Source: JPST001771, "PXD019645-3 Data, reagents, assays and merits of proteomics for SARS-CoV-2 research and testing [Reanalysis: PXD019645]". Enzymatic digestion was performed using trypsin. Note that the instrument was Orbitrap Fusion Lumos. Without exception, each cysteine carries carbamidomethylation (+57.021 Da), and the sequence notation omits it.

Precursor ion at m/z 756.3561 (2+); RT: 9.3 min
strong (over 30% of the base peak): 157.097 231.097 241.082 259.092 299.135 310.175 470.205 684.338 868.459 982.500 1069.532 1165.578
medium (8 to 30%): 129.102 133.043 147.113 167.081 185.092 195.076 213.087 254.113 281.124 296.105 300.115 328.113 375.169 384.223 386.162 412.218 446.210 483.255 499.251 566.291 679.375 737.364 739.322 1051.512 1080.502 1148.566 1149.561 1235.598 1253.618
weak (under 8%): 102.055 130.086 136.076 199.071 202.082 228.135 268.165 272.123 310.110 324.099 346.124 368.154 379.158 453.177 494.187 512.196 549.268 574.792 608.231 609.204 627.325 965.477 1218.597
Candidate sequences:
#1 EESPSNLATLCYK	99%
PTMs: only the fixed ones; Molecular formula: C64H102N16O24S; Calculated monoisotopic mass: 1510.6974 Da; Precursor error: +0.2 ppm; Bond coverage: 9 of 12; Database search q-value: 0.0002
Fragment ions: {"102.055": "a1", "129.102": "y1-H2O", "130.086": "y1-NH3", "133.043": "Imm-C(cam)", "136.076": "Imm-Y", "147.113": "y1", "157.097": "internal SP-CO", "167.081": "internal SP-H2O", "185.092": "internal SP", "202.082": "internal SN", "228.135": "internal NL", "231.097": "a2", "241.082": "b2-H2O", "254.113": "internal SPS-H2O", "259.092": "b2", "272.123": "internal SPS", "281.124": "internal PSN-H2O", "296.105": "internal CY-CO", "299.135": "internal PSN", "310.175": "y2", "324.099": "internal CY", "328.113": "b3-H2O", "346.124": "b3", "375.169": "internal TLC", "412.218": "internal PSNL", "453.177": "y3-NH3", "470.205": "y3", "483.255": "internal PSNLA", "512.196": "b5-H2O", "574.792": "y10-H2O^2", "684.338": "y5", "737.364": "y6-H2O", "739.322": "b7-H2O", "868.459": "y7", "965.477": "y8-NH3", "982.500": "y8", "1069.532": "y9", "1148.566": "y10-H2O", "1149.561": "y10-NH3", "1235.598": "y11-H2O", "1253.618": "y11"}